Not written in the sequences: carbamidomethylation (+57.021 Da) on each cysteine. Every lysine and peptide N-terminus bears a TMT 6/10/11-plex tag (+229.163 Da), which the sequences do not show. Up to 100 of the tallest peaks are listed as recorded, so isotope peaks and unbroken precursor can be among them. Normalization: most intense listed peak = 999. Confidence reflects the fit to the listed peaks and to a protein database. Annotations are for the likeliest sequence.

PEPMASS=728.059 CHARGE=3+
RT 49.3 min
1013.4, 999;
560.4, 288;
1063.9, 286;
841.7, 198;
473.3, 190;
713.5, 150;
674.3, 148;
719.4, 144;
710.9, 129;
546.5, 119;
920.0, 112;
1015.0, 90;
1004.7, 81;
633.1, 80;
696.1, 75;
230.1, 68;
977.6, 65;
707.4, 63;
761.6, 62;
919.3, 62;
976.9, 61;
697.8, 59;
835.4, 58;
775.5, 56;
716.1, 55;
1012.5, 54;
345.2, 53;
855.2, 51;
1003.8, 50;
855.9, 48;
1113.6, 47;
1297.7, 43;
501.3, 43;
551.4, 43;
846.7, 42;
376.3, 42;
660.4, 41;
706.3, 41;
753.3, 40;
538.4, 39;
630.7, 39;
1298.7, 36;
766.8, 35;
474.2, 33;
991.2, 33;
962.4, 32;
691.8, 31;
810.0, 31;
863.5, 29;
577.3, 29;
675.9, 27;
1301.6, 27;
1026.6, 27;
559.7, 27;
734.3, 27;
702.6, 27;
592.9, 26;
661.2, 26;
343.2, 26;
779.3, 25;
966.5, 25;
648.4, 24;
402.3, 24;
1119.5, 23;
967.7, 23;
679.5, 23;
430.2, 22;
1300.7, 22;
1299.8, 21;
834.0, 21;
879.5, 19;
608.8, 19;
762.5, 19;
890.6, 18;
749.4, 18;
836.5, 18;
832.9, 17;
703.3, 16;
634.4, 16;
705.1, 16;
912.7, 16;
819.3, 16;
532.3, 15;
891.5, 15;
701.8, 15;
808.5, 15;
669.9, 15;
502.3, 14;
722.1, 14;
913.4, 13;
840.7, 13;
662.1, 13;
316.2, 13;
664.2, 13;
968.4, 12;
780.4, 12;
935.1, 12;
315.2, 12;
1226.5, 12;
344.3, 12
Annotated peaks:
ion	m/z
y1+	376.3
y2+	473.3
y3+	633.1
y5+	835.4
y6+	966.5
y8++	710.9
y9++	761.6
y10++	841.7
b1+	345.2
b2+	402.3
b3+	501.3
b6+	1119.5
b6++	560.4
b8++	674.3
b10++	775.5
y2+ iso1	474.2
b3+ iso1	502.3
y5+ iso1	836.5
Hits:
1) DGVCTKPMTTCPK (0.99)
Modifications: only the fixed ones | Chemical formula: C84[13C]12H163N20[15N]3O27S3 | Monoisotopic mass: 2181.1565 Da | Explained intensity: 26% | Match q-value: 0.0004

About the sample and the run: Origin (species): Homo sapiens. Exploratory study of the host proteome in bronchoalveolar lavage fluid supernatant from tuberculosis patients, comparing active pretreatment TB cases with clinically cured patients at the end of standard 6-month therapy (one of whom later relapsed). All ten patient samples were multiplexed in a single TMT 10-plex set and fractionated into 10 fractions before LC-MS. Recorded for this sample: material: bronchoalveolar lavage fluid supernatant; mixed groups: active TB pretreatment and end of treatment in one TMT set; extract: albumin and IgG depleted, C18 StageTip fractionated peptides; fraction: fraction 5. The sample was digested using trypsin. The instrument was Orbitrap Fusion Lumos, and the fragmentation method was CID. Low-resolution MS/MS; allow 0.5 m/z on fragment masses.